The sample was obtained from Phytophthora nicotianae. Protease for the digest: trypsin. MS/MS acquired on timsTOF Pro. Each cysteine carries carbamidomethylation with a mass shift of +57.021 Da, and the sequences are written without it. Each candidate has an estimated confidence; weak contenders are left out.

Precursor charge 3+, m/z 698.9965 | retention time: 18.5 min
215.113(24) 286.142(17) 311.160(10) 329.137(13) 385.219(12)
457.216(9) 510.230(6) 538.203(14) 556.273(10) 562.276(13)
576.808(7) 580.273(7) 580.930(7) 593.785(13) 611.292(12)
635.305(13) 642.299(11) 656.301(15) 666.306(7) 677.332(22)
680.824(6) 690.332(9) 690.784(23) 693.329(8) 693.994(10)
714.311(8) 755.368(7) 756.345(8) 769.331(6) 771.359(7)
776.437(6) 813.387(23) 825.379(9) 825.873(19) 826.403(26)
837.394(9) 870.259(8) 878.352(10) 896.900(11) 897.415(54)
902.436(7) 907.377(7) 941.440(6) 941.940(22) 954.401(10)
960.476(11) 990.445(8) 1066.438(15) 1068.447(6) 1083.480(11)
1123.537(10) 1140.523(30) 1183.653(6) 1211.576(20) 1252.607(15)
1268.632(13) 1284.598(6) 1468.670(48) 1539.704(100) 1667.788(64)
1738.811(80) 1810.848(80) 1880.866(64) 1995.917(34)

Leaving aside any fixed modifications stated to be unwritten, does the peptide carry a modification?
Negative.

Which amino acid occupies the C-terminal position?
It is lysine (K).

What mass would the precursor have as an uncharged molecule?
Take the m/z, subtract 1.00728, multiply what remains by 3, and you get 2093.968 Da.

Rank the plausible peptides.
VDAAAQADAAADQAAVDAHEGK
Certainty: 99%
Runners-up: none in contention

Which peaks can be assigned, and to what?
y(6) = 656.301, y(7) = 755.368, y(8) = 826.403, y(11) = 1140.523, y(12) = 1211.576, y(14)(2+) = 677.332, y(15) = 1468.670, y(16) = 1539.704, y(17) = 1667.788, y(18) = 1738.811, y(20) = 1880.866, y(21) = 1995.917, b(3) = 286.142, b(6) = 556.273, b(9) = 813.387, y(17)-H2O(2+) = 825.379, y(17)-NH3(2+) = 825.873, y(19)-NH3(2+) = 896.900, parent-NH3(3+) = 693.329

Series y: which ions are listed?
y6, y7, y8, y11, y12, y14, y15, y16, y17, y18, y20 and y21.

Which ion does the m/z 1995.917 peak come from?
m/z 1995.917 represents y(21), namely the last 21 residues (DAAAQADAAADQAAVDAHEGK), charge 1+.